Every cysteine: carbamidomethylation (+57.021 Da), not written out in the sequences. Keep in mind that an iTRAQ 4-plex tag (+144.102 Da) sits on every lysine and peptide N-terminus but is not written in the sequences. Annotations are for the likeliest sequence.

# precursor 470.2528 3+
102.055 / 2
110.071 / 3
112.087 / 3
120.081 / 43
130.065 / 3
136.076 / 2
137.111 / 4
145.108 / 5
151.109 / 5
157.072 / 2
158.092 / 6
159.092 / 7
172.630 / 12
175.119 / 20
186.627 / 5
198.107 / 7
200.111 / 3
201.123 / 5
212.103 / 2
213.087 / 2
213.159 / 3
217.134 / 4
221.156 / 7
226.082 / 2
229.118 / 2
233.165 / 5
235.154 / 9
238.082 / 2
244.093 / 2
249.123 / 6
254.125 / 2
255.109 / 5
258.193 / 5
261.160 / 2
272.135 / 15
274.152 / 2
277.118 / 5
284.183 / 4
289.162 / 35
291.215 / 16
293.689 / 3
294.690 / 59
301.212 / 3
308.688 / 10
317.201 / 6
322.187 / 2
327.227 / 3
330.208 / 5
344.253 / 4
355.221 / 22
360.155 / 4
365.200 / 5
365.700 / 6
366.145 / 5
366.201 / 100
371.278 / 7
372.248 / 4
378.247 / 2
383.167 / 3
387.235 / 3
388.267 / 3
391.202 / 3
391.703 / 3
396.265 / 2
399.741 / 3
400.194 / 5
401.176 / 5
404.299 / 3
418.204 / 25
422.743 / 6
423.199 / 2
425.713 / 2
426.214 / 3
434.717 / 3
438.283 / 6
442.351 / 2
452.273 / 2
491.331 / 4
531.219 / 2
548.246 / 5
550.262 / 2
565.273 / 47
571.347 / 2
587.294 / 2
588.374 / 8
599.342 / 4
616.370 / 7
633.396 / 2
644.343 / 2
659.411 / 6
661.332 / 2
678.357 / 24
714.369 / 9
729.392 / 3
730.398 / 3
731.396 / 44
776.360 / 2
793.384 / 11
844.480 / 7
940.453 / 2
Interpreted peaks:
  366.201 b(5)++
  565.273 y(4)+
  731.396 b(5)+
  120.081 imm(F)
  289.162 y(2)+
  418.204 y(3)+
  678.357 y(5)+
  355.221 b(2)-NH3+
  175.119 y(1)+
  272.135 y(2)-NH3+
  793.384 y(6)+
  308.688 b(4)++
  714.369 b(5)-NH3+
  235.154 b(3)++
  588.374 a(4)+
  616.370 b(4)+
  844.480 b(6)+
  158.092 y(1)-NH3+
  422.743 b(6)++
  249.123 internal-FE-CO
  400.194 y(3)-H2O+
  548.246 y(4)-NH3+
  151.109 b(1)++
  186.627 b(2)++
  401.176 y(3)-NH3+
  145.108 tag ion
  201.123 internal-DL-CO
  277.118 internal-FE
  233.165 internal-LF-CO
  360.155 internal-PFD
  372.248 b(2)+
  344.253 a(2)+
  599.342 b(4)-NH3+
  112.087 imm(R-NH3)
  301.212 b(1)+
  102.055 imm(E)
  940.453 y(7)+
  244.093 internal-EN
  452.273 b(3)-NH3+
  226.082 internal-EN-H2O
  661.332 y(5)-NH3+
  261.160 internal-LF
  229.118 internal-DL
  776.360 y(6)-NH3+
Leading candidate: RAPFDLFENR [very high]
Modifications: only the fixed ones; Theoretical neutral mass: 1407.7381 Da; Error: -1.1 ppm; Matched intensity: 67%; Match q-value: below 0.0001; From protein: Heat shock protein HSP 90-alpha (Hsp90aa1, P07901); Position in protein: 347-356; Protein's organism: Mus musculus; Order taken from the database: none

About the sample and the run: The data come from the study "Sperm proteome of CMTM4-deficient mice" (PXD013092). This sample is of Mus musculus origin. Sample details: material: sperm; itraq mix: Cmtm4 knockout and wild type. Digestion of the proteins employed trypsin. MS used: Q Exactive.